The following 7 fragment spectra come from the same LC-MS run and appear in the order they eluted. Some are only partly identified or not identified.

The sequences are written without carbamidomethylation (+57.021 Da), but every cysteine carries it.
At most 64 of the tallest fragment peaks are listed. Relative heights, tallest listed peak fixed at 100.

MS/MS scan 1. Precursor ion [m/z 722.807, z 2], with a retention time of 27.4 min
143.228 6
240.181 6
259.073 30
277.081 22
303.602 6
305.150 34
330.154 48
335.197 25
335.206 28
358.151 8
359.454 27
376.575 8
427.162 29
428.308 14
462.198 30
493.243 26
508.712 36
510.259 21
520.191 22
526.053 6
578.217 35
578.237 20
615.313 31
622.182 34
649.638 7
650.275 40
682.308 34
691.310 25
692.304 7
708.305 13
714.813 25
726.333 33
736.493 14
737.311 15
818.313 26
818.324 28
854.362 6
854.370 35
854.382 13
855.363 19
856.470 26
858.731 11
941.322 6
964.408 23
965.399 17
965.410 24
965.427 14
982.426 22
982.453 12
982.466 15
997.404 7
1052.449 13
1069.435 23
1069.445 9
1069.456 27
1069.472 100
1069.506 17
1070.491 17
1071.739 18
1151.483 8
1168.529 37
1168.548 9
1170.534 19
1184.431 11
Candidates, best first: {"EM(ox)VSQYLY(ph)TSK": "99%"}
Bond coverage: 7 of 10; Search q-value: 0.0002
Fragment annotation:
143.228 6 ?
240.181 6 ?
259.073 30 b2-H2O+
277.081 22 b2+
303.602 6 ?
305.150 34 ?
330.154 48 ?
335.197 25 y3+
335.206 28 ?
358.151 8 ?
359.454 27 ?
376.575 8 ?
427.162 29 ?
428.308 14 ?
462.198 30 int M(ox)VSQ
493.243 26 ?
508.712 36 ?
510.259 21 ?
520.191 22 ?
526.053 6 ?
578.217 35 y4+
578.237 20 ?
615.313 31 ?
622.182 34 ?
649.638 7 ?
650.275 40 ?
682.308 34 ?
691.310 25 y5+
692.304 7 ?
708.305 13 ?
714.813 25 ?
726.333 33 ?
736.493 14 ?
737.311 15 ?
818.313 26 ?
818.324 28 ?
854.362 6 ?
854.370 35 y6+
854.382 13 ?
855.363 19 ?
856.470 26 ?
858.731 11 ?
941.322 6 ?
964.408 23 y7-H2O+
965.399 17 y7-NH3+
965.410 24 y7-H2O+ M+1
965.427 14 ?
982.426 22 y7+
982.453 12 ?
982.466 15 ?
997.404 7 ?
1052.449 13 y8-NH3+
1069.435 23 ?
1069.445 9 ?
1069.456 27 y8+
1069.472 100 ?
1069.506 17 ?
1070.491 17 ?
1071.739 18 ?
1151.483 8 y9-NH3+
1168.529 37 y9+
1168.548 9 ?
1170.534 19 ?
1184.431 11 ?

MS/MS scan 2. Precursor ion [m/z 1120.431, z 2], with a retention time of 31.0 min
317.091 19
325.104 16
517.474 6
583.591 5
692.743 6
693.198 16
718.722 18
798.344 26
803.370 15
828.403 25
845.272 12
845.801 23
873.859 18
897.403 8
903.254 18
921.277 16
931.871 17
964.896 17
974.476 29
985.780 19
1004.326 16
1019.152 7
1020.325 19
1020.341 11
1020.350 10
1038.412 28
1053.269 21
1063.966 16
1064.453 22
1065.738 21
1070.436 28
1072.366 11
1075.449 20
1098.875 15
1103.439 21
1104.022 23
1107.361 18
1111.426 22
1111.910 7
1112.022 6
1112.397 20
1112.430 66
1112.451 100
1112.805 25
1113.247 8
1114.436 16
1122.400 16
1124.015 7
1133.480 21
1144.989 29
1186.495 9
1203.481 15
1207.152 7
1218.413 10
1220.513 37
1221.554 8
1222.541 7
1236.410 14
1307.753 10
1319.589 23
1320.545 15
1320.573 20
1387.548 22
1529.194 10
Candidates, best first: {"GMGDTY(ph)SEVSENSESWEPR": "90%"}
Bond coverage: 5 of 18
Fragment annotation:
317.091 19 ?
325.104 16 ?
517.474 6 ?
583.591 5 ?
692.743 6 ?
693.198 16 ?
718.722 18 ?
798.344 26 ?
803.370 15 y6+
828.403 25 ?
845.272 12 ?
845.801 23 ?
873.859 18 ?
897.403 8 ?
903.254 18 b8-H2O+
921.277 16 b8+
931.871 17 y15-NH3++
964.896 17 ?
974.476 29 ?
985.780 19 ?
1004.326 16 ?
1019.152 7 ?
1020.325 19 ?
1020.341 11 b9+
1020.350 10 ?
1038.412 28 ?
1053.269 21 ?
1063.966 16 ?
1064.453 22 ?
1065.738 21 ?
1070.436 28 ?
1072.366 11 ?
1075.449 20 ?
1098.875 15 ?
1103.439 21 ?
1104.022 23 ?
1107.361 18 b10+
1111.426 22 precursor-H2O++
1111.910 7 precursor-NH3++
1112.022 6 ?
1112.397 20 ?
1112.430 66 ?
1112.451 100 ?
1112.805 25 ?
1113.247 8 ?
1114.436 16 ?
1122.400 16 ?
1124.015 7 ?
1133.480 21 y9+
1144.989 29 ?
1186.495 9 ?
1203.481 15 y10-NH3+
1207.152 7 ?
1218.413 10 b11-H2O+
1220.513 37 y10+
1221.554 8 ?
1222.541 7 ?
1236.410 14 b11+
1307.753 10 ?
1319.589 23 y11+
1320.545 15 ?
1320.573 20 ?
1387.548 22 ?
1529.194 10 ?

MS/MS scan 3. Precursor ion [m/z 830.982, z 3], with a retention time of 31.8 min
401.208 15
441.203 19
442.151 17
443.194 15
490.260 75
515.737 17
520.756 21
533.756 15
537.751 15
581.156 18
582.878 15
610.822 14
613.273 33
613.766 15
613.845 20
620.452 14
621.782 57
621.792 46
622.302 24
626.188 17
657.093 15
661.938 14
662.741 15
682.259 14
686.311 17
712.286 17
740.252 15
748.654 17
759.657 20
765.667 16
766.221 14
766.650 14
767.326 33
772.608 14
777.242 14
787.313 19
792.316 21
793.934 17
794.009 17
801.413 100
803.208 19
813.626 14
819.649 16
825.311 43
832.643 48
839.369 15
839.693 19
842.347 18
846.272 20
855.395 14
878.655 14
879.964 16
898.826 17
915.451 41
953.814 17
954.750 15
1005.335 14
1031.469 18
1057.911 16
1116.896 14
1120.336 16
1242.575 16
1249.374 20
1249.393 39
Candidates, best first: {"QHY(ph)LS(ph)SEDEPDDNPDVLDSR": "50%", "QHY(ph)LSS(ph)EDEPDDNPDVLDSR": "35%", "QHYLS(ph)S(ph)EDEPDDNPDVLDSR": "5%"}
The peaks do not settle the modification site.
Fragment annotation for the leading candidate:
401.208 15 y7++
441.203 19 ?
442.151 17 ?
443.194 15 ?
490.260 75 y4+
515.737 17 y9++
520.756 21 ?
533.756 15 ?
537.751 15 ?
581.156 18 ?
582.878 15 ?
610.822 14 ?
613.273 33 y11-NH3++
613.766 15 ?
613.845 20 ?
620.452 14 ?
621.782 57 y11++
621.792 46 ?
622.302 24 ?
626.188 17 ?
657.093 15 ?
661.938 14 ?
662.741 15 ?
682.259 14 ?
686.311 17 y12++
712.286 17 ?
740.252 15 ?
748.654 17 ?
759.657 20 ?
765.667 16 ?
766.221 14 ?
766.650 14 ?
767.326 33 ?
772.608 14 ?
777.242 14 ?
787.313 19 ?
792.316 21 ?
793.934 17 ?
794.009 17 ?
801.413 100 y7+
803.208 19 ?
813.626 14 ?
819.649 16 ?
825.311 43 precursor-NH3+++
832.643 48 ?
839.369 15 ?
839.693 19 ?
842.347 18 ?
846.272 20 ?
855.395 14 ?
878.655 14 ?
879.964 16 ?
898.826 17 ?
915.451 41 y8+
953.814 17 ?
954.750 15 ?
1005.335 14 ?
1031.469 18 ?
1057.911 16 ?
1116.896 14 ?
1120.336 16 b8+
1242.575 16 y11+
1249.374 20 b9+
1249.393 39 ?

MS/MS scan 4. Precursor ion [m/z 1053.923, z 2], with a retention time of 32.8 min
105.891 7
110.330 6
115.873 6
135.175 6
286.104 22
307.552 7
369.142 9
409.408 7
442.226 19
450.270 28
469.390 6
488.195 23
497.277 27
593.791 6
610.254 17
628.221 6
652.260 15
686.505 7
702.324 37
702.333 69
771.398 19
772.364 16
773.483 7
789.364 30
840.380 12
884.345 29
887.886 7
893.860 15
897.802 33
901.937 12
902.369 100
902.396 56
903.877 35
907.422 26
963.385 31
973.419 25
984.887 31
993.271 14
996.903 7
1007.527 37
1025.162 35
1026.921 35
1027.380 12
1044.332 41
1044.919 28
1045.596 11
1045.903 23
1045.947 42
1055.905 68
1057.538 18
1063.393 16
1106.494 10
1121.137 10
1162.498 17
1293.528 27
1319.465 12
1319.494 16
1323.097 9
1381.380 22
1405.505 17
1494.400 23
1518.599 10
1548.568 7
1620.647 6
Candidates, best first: {"SSEPSTLSNEEYMY(ph)AYR": "45%", "SSEPSTLSNEEYMYAY(ph)R": "45%"}
The peaks do not settle the modification site.
Fragment annotation for the leading candidate:
105.891 7 ?
110.330 6 ?
115.873 6 ?
135.175 6 ?
286.104 22 b3-H2O+
307.552 7 ?
369.142 9 ?
409.408 7 ?
442.226 19 ?
450.270 28 ?
469.390 6 ?
488.195 23 b5+
497.277 27 ?
593.791 6 ?
610.254 17 ?
628.221 6 ?
652.260 15 ?
686.505 7 ?
702.324 37 ?
702.333 69 b7+
771.398 19 ?
772.364 16 ?
773.483 7 ?
789.364 30 b8+
840.380 12 ?
884.345 29 ?
887.886 7 ?
893.860 15 y14-NH3++
897.802 33 ?
901.937 12 ?
902.369 100 y14++
902.396 56 ?
903.877 35 ?
907.422 26 ?
963.385 31 ?
973.419 25 ?
984.887 31 ?
993.271 14 ?
996.903 7 ?
1007.527 37 ?
1025.162 35 ?
1026.921 35 ?
1027.380 12 ?
1044.332 41 ?
1044.919 28 precursor-H2O++
1045.596 11 ?
1045.903 23 ?
1045.947 42 ?
1055.905 68 ?
1057.538 18 ?
1063.393 16 ?
1106.494 10 ?
1121.137 10 ?
1162.498 17 ?
1293.528 27 ?
1319.465 12 ?
1319.494 16 ?
1323.097 9 ?
1381.380 22 ?
1405.505 17 y10+
1494.400 23 ?
1518.599 10 y11+
1548.568 7 ?
1620.647 6 ?

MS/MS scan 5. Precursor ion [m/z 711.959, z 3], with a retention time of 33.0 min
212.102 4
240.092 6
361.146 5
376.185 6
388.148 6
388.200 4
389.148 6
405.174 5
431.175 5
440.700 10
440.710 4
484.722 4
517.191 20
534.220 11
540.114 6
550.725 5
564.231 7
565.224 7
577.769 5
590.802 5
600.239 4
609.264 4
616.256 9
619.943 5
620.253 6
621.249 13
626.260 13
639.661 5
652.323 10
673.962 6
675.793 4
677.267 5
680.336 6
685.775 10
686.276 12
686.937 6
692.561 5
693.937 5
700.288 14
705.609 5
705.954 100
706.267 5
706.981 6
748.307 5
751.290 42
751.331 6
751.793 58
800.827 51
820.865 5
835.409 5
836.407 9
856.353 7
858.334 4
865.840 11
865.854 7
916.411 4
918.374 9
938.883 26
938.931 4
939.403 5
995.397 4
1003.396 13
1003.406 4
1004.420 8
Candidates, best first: {"QEFEVMEDHAGTY(ph)GLGDR": "95%"}
Bond coverage: 9 of 17
Fragment annotation:
212.102 4 ?
240.092 6 ?
361.146 5 ?
376.185 6 int FEV
388.148 6 b3-NH3+
388.200 4 ?
389.148 6 ?
405.174 5 b3+
431.175 5 y7++
440.700 10 ?
440.710 4 ?
484.722 4 ?
517.191 20 b4-NH3+
534.220 11 b4+
540.114 6 ?
550.725 5 ?
564.231 7 b9-H2O++
565.224 7 ?
577.769 5 ?
590.802 5 ?
600.239 4 b10-NH3++
609.264 4 ?
616.256 9 b5-NH3+
619.943 5 ?
620.253 6 ?
621.249 13 y11++
626.260 13 y16+++
639.661 5 ?
652.323 10 ?
673.962 6 ?
675.793 4 ?
677.267 5 y12-NH3++
680.336 6 ?
685.775 10 y12++
686.276 12 y12++ M+1
686.937 6 ?
692.561 5 ?
693.937 5 ?
700.288 14 ?
705.609 5 ?
705.954 100 precursor-H2O+++
706.267 5 ?
706.981 6 ?
748.307 5 ?
751.290 42 y13++
751.331 6 ?
751.793 58 y13++ M+1
800.827 51 y14++
820.865 5 ?
835.409 5 ?
836.407 9 ?
856.353 7 y15-H2O++
858.334 4 ?
865.840 11 ?
865.854 7 ?
916.411 4 ?
918.374 9 y8+
938.883 26 y16++
938.931 4 ?
939.403 5 ?
995.397 4 ?
1003.396 13 ?
1003.406 4 y17++
1004.420 8 ?

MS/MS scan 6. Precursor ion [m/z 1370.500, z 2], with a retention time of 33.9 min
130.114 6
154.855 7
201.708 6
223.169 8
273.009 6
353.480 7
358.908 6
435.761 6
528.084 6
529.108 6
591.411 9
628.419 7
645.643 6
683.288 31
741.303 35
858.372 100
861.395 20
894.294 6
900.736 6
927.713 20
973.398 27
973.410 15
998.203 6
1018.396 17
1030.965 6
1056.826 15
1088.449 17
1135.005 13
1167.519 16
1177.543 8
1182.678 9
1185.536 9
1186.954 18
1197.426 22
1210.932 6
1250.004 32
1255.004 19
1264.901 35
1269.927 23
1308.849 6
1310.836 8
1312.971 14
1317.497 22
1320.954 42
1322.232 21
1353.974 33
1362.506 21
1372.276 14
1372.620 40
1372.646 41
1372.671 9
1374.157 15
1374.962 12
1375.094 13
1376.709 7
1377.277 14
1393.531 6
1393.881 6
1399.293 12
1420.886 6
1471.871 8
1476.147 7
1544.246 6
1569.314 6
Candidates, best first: {"GAYGGGYGGYDDY(ph)GGYNDGYGFGSDR": "35%", "GAYGGGYGGYDDYGGY(ph)NDGYGFGSDR": "10%", "GAYGGGYGGY(ph)DDYGGYNDGYGFGSDR": "10%"}
The peaks do not settle the modification site.
Fragment annotation for the leading candidate:
130.114 6 ?
154.855 7 ?
201.708 6 ?
223.169 8 ?
273.009 6 ?
353.480 7 ?
358.908 6 ?
435.761 6 ?
528.084 6 ?
529.108 6 ?
591.411 9 ?
628.419 7 ?
645.643 6 ?
683.288 31 b8+
741.303 35 ?
858.372 100 y8+
861.395 20 ?
894.294 6 ?
900.736 6 ?
927.713 20 ?
973.398 27 y9+
973.410 15 ?
998.203 6 ?
1018.396 17 b11+
1030.965 6 ?
1056.826 15 ?
1088.449 17 ?
1135.005 13 ?
1167.519 16 ?
1177.543 8 ?
1182.678 9 ?
1185.536 9 ?
1186.954 18 ?
1197.426 22 ?
1210.932 6 ?
1250.004 32 ?
1255.004 19 ?
1264.901 35 ?
1269.927 23 ?
1308.849 6 ?
1310.836 8 ?
1312.971 14 ?
1317.497 22 ?
1320.954 42 ?
1322.232 21 ?
1353.974 33 ?
1362.506 21 ?
1372.276 14 ?
1372.620 40 ?
1372.646 41 ?
1372.671 9 ?
1374.157 15 ?
1374.962 12 ?
1375.094 13 ?
1376.709 7 ?
1377.277 14 ?
1393.531 6 ?
1393.881 6 ?
1399.293 12 ?
1420.886 6 ?
1471.871 8 ?
1476.147 7 ?
1544.246 6 ?
1569.314 6 ?

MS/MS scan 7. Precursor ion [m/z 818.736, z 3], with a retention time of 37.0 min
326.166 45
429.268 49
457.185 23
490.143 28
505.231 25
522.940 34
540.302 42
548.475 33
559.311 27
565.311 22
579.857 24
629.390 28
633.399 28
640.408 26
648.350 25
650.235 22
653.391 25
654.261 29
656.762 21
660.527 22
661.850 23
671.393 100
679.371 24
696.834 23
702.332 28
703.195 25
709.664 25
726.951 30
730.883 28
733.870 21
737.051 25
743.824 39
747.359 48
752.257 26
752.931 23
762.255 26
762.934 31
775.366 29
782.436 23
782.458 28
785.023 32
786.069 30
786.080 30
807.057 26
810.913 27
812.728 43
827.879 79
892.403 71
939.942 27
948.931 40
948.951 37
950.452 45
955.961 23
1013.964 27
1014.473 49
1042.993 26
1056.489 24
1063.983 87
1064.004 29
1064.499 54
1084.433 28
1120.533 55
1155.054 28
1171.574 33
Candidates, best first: {"ITLTEIEPSVETTTQEKT(ph)PEK": "55%", "ITLTEIEPSVETTT(ph)QEKTPEK": "10%", "ITLTEIEPSVETT(ph)TQEKTPEK": "10%", "ITLTEIEPSVET(ph)TTQEKTPEK": "10%"}
The peaks do not settle the modification site.
Fragment annotation for the leading candidate:
326.166 45 ?
429.268 49 b4+
457.185 23 ?
490.143 28 ?
505.231 25 ?
522.940 34 ?
540.302 42 b5-H2O+
548.475 33 ?
559.311 27 ?
565.311 22 ?
579.857 24 ?
629.390 28 ?
633.399 28 ?
640.408 26 ?
648.350 25 ?
650.235 22 ?
653.391 25 b6-H2O+
654.261 29 ?
656.762 21 ?
660.527 22 ?
661.850 23 ?
671.393 100 b6+
679.371 24 ?
696.834 23 ?
702.332 28 ?
703.195 25 ?
709.664 25 y18+++
726.951 30 ?
730.883 28 ?
733.870 21 ?
737.051 25 ?
743.824 39 ?
747.359 48 y19+++
752.257 26 ?
752.931 23 ?
762.255 26 ?
762.934 31 ?
775.366 29 ?
782.436 23 b7-H2O+
782.458 28 ?
785.023 32 ?
786.069 30 ?
786.080 30 precursor-H3PO4+++
807.057 26 ?
810.913 27 ?
812.728 43 precursor-H2O+++
827.879 79 y14++
892.403 71 y15++
939.942 27 y16-H2O++
948.931 40 ?
948.951 37 y16++
950.452 45 ?
955.961 23 ?
1013.964 27 ?
1014.473 49 ?
1042.993 26 ?
1056.489 24 ?
1063.983 87 y18++
1064.004 29 ?
1064.499 54 ?
1084.433 28 ?
1120.533 55 y19++
1155.054 28 ?
1171.574 33 ?

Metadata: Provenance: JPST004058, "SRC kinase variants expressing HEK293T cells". The origin of the sample is Homo sapiens. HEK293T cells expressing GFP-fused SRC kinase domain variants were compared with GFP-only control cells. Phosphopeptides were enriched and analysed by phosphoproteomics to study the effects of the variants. Protease used: trypsin.